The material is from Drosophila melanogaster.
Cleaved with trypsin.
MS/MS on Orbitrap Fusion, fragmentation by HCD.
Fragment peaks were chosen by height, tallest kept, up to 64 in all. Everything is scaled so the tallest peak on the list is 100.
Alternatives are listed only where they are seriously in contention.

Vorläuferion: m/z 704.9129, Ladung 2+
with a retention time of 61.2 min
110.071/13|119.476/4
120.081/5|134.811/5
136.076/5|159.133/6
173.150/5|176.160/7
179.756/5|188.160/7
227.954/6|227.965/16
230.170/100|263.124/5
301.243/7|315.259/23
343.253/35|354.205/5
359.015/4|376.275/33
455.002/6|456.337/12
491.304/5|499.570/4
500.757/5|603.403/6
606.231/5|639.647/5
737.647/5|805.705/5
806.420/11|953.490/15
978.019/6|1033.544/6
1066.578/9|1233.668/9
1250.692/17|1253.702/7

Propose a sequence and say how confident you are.
1) [TMT6plex]-IIFNNSDK[TMT6plex] 0.98

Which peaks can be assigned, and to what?
120.081	immonium F
230.170	whole tag
315.259	a1
343.253	b1
376.275	y1
456.337	b2
491.304	y2
603.403	b3
806.420	y5
953.490	y6
1033.544	b7
1066.578	y7

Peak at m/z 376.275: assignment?
m/z 376.275: y1, the last residue (K), charge 1+.